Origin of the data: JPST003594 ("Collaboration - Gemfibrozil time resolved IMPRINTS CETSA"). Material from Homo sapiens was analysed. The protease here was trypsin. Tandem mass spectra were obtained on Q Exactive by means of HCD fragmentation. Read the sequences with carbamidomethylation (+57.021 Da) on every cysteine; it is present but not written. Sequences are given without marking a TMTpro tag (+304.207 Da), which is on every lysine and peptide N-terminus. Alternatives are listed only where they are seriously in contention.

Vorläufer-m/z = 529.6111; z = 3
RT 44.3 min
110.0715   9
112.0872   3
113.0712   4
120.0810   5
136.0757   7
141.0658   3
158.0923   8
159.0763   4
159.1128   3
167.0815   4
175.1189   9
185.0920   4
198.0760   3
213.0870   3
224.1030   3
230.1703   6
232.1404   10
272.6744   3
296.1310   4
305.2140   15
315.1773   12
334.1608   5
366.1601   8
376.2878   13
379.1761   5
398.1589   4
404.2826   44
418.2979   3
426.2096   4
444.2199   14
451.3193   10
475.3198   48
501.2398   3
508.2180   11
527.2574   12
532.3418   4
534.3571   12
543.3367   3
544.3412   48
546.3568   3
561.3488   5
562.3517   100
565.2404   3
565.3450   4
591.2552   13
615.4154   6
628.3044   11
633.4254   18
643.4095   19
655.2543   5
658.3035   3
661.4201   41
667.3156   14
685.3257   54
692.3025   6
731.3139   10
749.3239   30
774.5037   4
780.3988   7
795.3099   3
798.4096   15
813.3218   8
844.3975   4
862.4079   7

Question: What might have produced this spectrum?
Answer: VASVLGTM[Oxidation]EM[Oxidation]GR (prob. 99%)

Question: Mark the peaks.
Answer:
* 562.3517 = b_3
* 475.3198 = b_2
* 544.3412 = b_3-H2O
* 404.2826 = b_1
* 661.4201 = b_4
* 749.3239 = y_7-CH4SO
* 643.4095 = b_4-H2O
* 633.4254 = a_4
* 305.2140 = intact tag
* 444.2199 = y_4-CH4SO
* 376.2878 = a_1
* 591.2552 = y_5-CH4SO
* 315.1773 = y_3-CH4SO
* 534.3571 = a_3
* 508.2180 = y_4
* 232.1404 = y_2
* 175.1189 = y_1
* 813.3218 = y_7
* 158.0923 = y_1-NH3
* 862.4079 = y_8-CH4SO
* 692.3025 = y_6-CH4SO
* 655.2543 = y_5
* 379.1761 = y_3
* 774.5037 = b_5
* 398.1589 = y_7-H2O^2
* 159.0763 = internal AS
* 795.3099 = y_7-H2O
* 141.0658 = internal AS-H2O
* 112.0872 = imm(R-NH3)

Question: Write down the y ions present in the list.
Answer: y1, y2, y3, y4, y5 and y7.

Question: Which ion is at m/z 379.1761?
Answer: m/z 379.1761 is identified as y_3, representing the last 3 residues (MGR), charge 1+.